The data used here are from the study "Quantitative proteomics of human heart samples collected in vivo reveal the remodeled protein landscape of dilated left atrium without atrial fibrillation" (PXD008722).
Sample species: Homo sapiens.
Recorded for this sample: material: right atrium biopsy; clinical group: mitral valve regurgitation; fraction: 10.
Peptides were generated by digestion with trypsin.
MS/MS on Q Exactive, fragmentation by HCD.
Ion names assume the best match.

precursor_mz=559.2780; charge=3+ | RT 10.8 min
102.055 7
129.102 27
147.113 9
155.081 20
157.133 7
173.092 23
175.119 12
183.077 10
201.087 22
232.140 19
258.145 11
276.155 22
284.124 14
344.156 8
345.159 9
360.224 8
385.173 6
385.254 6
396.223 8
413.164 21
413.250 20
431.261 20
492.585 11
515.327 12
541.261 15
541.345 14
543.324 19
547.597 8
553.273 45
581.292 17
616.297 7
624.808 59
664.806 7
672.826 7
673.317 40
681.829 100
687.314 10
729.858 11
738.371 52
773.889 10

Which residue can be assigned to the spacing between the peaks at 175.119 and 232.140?
A residue mass of 57.021, that of glycine (G), matches the observed gap of 57.021.

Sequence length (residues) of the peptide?
The peptide is 14 residues long.

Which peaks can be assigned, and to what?
y1 +R: 175.119
y2 +G: 232.140
y9^2: 581.292
y10^2 +S: 624.808
y11^2 +N: 681.829
y12^2 +L: 738.371
y12^3: 492.585
y13^2 +A: 773.889
b2 +EA: 201.087
y3-17: 344.156
y10-17^2: 616.297
y11-18^2: 672.826
y11-17^2: 673.317
y12-17^2: 729.858
b2-18: 183.077
a1: 102.055
a2: 173.092
prec-18^3: 553.273

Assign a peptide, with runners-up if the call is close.
EALNSC(cam)NKREIEGR, probability 0.99